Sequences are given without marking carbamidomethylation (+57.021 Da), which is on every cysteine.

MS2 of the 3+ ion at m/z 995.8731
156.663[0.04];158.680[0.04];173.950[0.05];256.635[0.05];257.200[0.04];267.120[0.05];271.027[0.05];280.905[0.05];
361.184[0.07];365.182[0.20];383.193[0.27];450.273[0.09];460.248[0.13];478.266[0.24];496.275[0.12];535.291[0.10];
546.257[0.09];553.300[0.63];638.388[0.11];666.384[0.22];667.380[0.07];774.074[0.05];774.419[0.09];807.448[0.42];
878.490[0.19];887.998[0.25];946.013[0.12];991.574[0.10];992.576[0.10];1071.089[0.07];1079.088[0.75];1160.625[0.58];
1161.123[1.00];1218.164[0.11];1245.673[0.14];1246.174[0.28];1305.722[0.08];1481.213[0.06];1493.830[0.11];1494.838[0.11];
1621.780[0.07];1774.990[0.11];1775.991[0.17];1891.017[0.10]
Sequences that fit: {"[Gln->pyro-Glu]-QIASLGIYPAVDPLASTSNILAPHIVGER": "90%"}
Mods: cyclisation to pyroglutamate on the N-terminus
Chemical formula: C135H217N35O41
Calculated mass: 2984.5971 Da
Precursor mass error: +0.1 ppm
Bonds covered: 12 of 28
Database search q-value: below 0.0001
From protein: ATP synthase subunit beta (atpD1, A0A0D8FYN2)
Position in protein: 345-373
Stretches of unproven order: Q1-S4, P9-D12, P13-T17, S18-I20, P23-I25, G27-R29
Peak annotations: 361.184 is y3; 460.248 is y4; 807.448 is y7; 878.490 is y8; 991.574 is y9; 1305.722 is y12; 1774.990 is y17; 887.998 is y17++; 1079.088 is y21++; 1160.625 is y22++; 1245.673 is y24++; 383.193 is b4; 496.275 is b5; 553.300 is b6; 666.384 is b7; 774.419 is y15-NH3++; 365.182 is b4-H2O; 478.266 is b5-H2O; 535.291 is b6-H2O; 638.388 is a7; 992.576 is y9 isotope; 1161.123 is y22++ isotope; 1246.174 is y24++ isotope; 1775.991 is y17 isotope

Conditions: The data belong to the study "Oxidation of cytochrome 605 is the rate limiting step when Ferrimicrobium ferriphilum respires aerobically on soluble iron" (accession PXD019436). Sample organism: Ferrimicrobium acidiphilum DSM 19497. Conditions of this sample: strain: DSM 19497; material: cells. Proteins were proteolysed with trypsin. Spectra were acquired by HCD fragmentation; the instrument was Orbitrap Fusion.